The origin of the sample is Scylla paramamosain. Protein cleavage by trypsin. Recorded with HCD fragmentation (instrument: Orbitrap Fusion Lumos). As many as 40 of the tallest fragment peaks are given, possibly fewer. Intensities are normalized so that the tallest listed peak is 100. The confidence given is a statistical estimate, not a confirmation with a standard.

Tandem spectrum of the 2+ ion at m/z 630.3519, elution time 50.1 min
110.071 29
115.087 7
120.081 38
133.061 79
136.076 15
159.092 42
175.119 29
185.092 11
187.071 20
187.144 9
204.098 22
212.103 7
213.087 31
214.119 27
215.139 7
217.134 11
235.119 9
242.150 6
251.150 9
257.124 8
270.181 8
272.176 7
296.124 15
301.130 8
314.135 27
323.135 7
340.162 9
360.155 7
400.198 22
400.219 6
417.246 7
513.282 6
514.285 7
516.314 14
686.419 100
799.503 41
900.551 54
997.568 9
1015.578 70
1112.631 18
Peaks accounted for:
* 175.119 = y_1
* 417.246 = y_3
* 516.314 = y_4
* 686.419 = y_6
* 799.503 = y_7
* 900.551 = y_8
* 1015.578 = y_9
* 1112.631 = y_10
* 360.155 = b_3
* 400.219 = y_3-NH3
* 997.568 = y_9-H2O
* 217.134 = a_2
* 185.092 = int(PD-CO)
* 187.144 = int(TI-CO)
* 213.087 = int(PD)
* 215.139 = int(TI)
* 270.181 = int(GLV)
* 296.124 = int(PDT-H2O)
* 314.135 = int(PDT)
* 120.081 = immonium F
Proposed peptides:
1. FPDTIGLVIER, probability 0.99
Monoisotopic mass: 1258.6921 Da
Share of listed intensity explained: 60%
Cleavages seen: 8 of 10
Protein: 3-hydroxyanthranilate 3,4-dioxygenase (O3P69_000877, A0AAW0UV65)
Position in protein: 127-137
Observed mass: 1258.689 Da
Residues whose order the peaks leave open: G6-L7, I9-E10